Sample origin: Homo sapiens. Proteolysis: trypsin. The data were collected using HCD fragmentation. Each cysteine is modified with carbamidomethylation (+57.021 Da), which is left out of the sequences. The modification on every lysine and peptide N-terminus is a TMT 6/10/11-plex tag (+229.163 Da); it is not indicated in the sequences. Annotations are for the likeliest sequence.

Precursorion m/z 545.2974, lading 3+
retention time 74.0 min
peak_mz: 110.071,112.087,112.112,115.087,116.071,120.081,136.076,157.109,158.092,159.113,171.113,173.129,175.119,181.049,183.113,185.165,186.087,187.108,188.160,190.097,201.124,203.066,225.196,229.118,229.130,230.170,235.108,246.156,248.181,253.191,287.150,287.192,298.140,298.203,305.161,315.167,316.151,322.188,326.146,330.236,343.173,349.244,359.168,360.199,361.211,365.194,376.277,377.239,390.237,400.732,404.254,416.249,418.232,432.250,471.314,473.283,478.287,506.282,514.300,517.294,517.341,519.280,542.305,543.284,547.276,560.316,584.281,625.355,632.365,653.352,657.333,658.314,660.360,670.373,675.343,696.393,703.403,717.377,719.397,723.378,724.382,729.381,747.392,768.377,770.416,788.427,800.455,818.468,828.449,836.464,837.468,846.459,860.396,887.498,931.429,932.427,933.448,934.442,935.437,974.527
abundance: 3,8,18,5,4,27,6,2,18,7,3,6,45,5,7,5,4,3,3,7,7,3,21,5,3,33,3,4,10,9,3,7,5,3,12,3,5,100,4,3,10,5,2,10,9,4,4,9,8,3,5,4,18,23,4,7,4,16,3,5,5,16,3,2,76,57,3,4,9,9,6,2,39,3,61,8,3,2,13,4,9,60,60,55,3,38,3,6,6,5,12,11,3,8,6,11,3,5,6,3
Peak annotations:
175.119 → y1
246.156 → y2
360.199 → y3
473.283 → y4
560.316 → y5
675.343 → y6
788.427 → y7
887.498 → y8
974.527 → y9
287.192 → b1
418.232 → b2
547.276 → b3
660.360 → b4
747.392 → b5
846.459 → b6
157.109 → y1-18
158.092 → y1-17
229.130 → y2-17
343.173 → y3-17
542.305 → y5-18
543.284 → y5-17
657.333 → y6-18
658.314 → y6-17
770.416 → y7-18
729.381 → b5-18
828.449 → b6-18
390.237 → a2
519.280 → a3
632.365 → a4
719.397 → a5
818.468 → a6
159.113 → internal-SV-28
173.129 → internal-LS-28
183.113 → internal-LS-18
186.087 → internal-NA
187.108 → internal-SV
201.124 → internal-LS
203.066 → internal-DS
229.118 → internal-LD
298.140 → internal-LDS-18
315.167 → internal-SLN
316.151 → internal-LDS
112.087 → Imm-R-17
230.170 → intact tag
Shortlist:
  GMELSVLDSLNAR (confidence 99%)
Chemical formula: C66[13C]4H121N18[15N]O23S | Precursor mass error: -0.3 ppm | Bond coverage: 12 of 12 | Protein match: AP-3 complex subunit delta-1 (AP3D1, O14617) | Residues: 963-975 | Protein's organism: Homo sapiens